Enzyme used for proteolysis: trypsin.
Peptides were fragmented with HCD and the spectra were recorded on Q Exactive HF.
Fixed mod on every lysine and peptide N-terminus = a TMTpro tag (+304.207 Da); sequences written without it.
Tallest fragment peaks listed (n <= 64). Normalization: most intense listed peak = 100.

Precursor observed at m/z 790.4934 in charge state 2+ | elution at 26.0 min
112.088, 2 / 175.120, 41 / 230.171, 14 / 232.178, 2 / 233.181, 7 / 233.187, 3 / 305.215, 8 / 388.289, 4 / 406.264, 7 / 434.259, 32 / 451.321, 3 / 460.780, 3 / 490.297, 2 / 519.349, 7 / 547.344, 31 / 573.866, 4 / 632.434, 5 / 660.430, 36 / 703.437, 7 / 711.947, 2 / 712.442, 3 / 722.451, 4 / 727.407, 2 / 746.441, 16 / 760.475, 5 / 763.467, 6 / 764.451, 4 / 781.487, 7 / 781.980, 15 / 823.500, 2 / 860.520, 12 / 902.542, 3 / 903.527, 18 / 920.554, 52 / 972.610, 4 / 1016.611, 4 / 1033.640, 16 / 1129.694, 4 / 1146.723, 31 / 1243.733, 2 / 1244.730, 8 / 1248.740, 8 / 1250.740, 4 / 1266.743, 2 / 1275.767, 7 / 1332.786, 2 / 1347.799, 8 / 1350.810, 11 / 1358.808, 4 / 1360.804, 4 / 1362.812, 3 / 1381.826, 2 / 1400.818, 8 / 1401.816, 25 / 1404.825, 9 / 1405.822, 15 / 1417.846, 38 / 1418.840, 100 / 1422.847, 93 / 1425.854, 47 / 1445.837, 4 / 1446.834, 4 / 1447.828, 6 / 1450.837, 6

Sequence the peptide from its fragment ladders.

The precursor ion at m/z 790.4934 carries charge 2+, so its neutral mass is 1578.972 Da.

y series | from C-terminus | start H2O + H+ (19.018):
y1 175.120: +156.102 = R
y3 722.451: +547.331 = maybe D + K(+304.21); order not shown
y4 823.500: +101.049 = T
y5 920.554: +97.054 = P
y6 1033.640: +113.086 = L/I
y7 1146.723: +113.083 = L/I
Taking the last y ion from MH+ leaves 433.26 = E with the terminal +304.21

Reading from the N-terminal end, the b series starts at a proton (1.007):
b1 434.259: +433.252 = E with the terminal +304.21
b2 547.344: +113.085 = L/I
b3 660.430: +113.086 = L/I

These steps get as far as ELLPT[547.331]R, leaving the gaps open. Mass does not tell L from I, so L stands for either.

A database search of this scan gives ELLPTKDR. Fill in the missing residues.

The gap of 547.331 is K[TMTpro]D, calculated 547.329.
Total: 1578.959 Da calculated, 1578.972 Da from the precursor.

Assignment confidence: 99%
Labelled peaks:
* 175.120 = y1 +R
* 722.451 = y3 +KD
* 823.500 = y4 +T
* 920.554 = y5 +P
* 460.780 = y5++
* 1033.640 = y6 +L
* 1146.723 = y7 +L
* 573.866 = y7++
* 434.259 = b1 +E
* 547.344 = b2 +L
* 660.430 = b3 +L
* 703.437 = b7++
* 902.542 = y5-H2O
* 903.527 = y5-NH3
* 1016.611 = y6-NH3
* 1129.694 = y7-NH3
* 406.264 = a1
* 519.349 = a2
* 632.434 = a3
* 781.487 = parent-H2O++
* 781.980 = parent-NH3++
* 746.441 = int. PTKD
* 112.088 = Imm-R-NH3
* 305.215 = intact tag